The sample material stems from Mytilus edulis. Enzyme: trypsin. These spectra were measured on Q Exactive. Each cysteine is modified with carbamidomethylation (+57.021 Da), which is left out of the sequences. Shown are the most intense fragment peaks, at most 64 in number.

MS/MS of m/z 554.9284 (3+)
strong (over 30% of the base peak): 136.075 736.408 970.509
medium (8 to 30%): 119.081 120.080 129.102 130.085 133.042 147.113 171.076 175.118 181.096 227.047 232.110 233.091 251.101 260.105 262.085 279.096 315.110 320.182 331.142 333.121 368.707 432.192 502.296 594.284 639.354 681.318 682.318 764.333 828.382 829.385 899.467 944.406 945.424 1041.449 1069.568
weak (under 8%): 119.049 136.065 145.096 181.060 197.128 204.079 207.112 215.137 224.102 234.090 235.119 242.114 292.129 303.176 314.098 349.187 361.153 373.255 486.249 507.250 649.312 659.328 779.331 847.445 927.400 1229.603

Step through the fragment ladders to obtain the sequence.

At charge 3+, a precursor m/z of 554.9284 gives a neutral mass of 1661.763 Da.

y series, C-terminal residue first, counted from water plus a proton (19.018):
y1 175.118: +156.100 = R
y3 373.255: +198.137 = possibly V + V
y4 502.296: +129.041 = E
y5 639.354: +137.058 = H
y6 736.408: +97.054 = P
y7 899.467: +163.059 = Y
y8 970.509: +71.042 = A
y9 1069.568: +99.059 = V
y10 1229.603: +160.035 = C(+57.02)
Subtract the last y ion from the whole peptide (MH+): 433.17 = a stretch of undetermined residues

b-ion ladder, read starting at the N-terminus, from a single proton (1.007):
b2 262.085: +261.078 = maybe C(+57.02) + T, or M(+15.99) + N; order not shown
b3 333.121: +71.036 = A

Given the precursor mass, the b ion at 333.121 and the y ion at 1229.603 break bonds that are 101.05 apart: T

These singly charged ions give only part of the sequence: [261.078]ATCVAYPHE[198.137]R.

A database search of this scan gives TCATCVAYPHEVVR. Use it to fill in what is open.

TC[+57.0215] weighs 261.078, for the gap of 261.078.
VV weighs 198.137, for the gap of 198.137.
The peptide's calculated mass is 1661.765 Da.

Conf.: near certain
Ion assignments: {"175.118": "y1", "373.255": "y3", "502.296": "y4", "639.354": "y5", "320.182": "y5++", "736.408": "y6", "368.707": "y6++", "899.467": "y7", "970.509": "y8", "1069.568": "y9", "1229.603": "y10", "262.085": "b2", "333.121": "b3", "315.110": "b3-H2O", "234.090": "a2", "232.110": "internal-CV-CO", "235.119": "internal-PH", "260.105": "internal-CV", "331.142": "internal-CVA", "361.153": "internal-TCV", "432.192": "internal-ATCV", "133.042": "imm. C(cam)", "136.075": "imm. Y"}
Apparently also in the isolation window: YQDSENYDYHAMK/3 at m/z 555.23, with y1 147.113, b2 292.129, y3 349.187, y4 486.249, y5 649.312, y6 764.333, y7 927.400, y8 1041.449